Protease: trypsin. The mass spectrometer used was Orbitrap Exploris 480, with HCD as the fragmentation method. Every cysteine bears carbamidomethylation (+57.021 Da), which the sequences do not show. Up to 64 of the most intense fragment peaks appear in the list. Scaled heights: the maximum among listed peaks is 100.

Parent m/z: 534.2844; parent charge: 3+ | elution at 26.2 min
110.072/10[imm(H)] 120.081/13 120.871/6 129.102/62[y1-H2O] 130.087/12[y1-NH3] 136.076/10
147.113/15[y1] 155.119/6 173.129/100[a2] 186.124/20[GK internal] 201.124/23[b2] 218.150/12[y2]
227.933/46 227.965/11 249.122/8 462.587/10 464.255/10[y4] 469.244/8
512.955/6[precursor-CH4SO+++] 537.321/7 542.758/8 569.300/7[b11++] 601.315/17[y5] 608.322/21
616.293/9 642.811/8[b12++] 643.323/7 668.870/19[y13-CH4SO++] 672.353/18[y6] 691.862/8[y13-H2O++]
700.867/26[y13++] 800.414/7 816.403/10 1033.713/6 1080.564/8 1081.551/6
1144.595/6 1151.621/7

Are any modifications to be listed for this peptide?
Yes: oxidation on M12.

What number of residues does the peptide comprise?
Peptide length = 15 residues.

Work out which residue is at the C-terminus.
Lysine [K].

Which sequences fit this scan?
{"TVGKATEELAHM[Oxidation]VAK": "99%"}

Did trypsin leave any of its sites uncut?
1 missed, following K4.

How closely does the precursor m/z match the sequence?
The error is +1.5 ppm, given a calculated m/z of 534.2836.

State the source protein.
Arginase (ARG1, A0A0P6JN26, Heterocephalus glaber), residues 72 to 86; it is shared, with other genes numbering 1.

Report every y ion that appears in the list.
y1, y2, y4, y5, y6 and y13.